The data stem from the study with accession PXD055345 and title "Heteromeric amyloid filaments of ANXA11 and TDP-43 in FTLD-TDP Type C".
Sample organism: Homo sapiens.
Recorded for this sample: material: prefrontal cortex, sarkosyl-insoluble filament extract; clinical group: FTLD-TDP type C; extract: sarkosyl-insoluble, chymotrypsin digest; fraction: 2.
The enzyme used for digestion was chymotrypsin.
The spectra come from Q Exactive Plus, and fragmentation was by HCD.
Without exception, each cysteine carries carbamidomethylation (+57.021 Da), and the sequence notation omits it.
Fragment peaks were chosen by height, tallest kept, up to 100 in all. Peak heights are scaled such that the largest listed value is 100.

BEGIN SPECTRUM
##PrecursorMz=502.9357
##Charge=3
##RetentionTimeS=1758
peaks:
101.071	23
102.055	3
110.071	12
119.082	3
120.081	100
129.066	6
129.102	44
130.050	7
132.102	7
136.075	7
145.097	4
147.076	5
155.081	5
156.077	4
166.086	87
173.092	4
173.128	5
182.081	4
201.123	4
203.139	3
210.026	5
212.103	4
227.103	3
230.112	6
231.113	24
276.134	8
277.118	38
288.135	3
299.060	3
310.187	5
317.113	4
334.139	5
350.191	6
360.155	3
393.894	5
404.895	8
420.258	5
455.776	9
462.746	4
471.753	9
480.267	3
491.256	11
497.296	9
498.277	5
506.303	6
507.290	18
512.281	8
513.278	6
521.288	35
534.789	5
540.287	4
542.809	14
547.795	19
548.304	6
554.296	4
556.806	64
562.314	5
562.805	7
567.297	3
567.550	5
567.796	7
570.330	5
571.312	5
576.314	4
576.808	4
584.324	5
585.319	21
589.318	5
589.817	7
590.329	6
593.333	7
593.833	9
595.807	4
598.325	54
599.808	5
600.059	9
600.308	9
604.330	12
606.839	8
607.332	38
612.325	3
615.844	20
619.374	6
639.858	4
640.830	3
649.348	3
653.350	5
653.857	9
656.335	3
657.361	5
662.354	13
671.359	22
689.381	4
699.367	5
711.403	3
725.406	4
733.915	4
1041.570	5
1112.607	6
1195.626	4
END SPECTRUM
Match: SDKKRPETVATQF
Posterior probability: 0.90
Theoretical neutral mass: 1505.7838 Da; Precursor error: +1.0 ppm; Share of listed intensity explained: 51%; Cleavages seen: 5 of 12; Source protein: Unconventional myosin-Ic (MYO1C, O00159); Protein positions: 592-604; Order not fixed by the main ion series: S1-T8
Explained peaks:
ion	m/z
immonium F	120.081
y1	166.086
b10^2	556.806
b5-NH3	598.325
y2-NH3	277.118
b11^2	607.332
b9^2	521.288
immonium Q	101.071
b12^2	671.359
b12-H2O^2	662.354
b8^2	471.753
b9-H2O^2	512.281
y2-H2O	276.134
internal TQ	230.112
b10	1112.607
b9	1041.570
internal AT-H2O	155.081
internal TV-CO	173.128
internal AT-CO	145.097
internal TQ-H2O	212.103
internal AT	173.092
internal TV	201.123
b8-H2O^2	462.746
immonium E	102.055
internal PE	227.103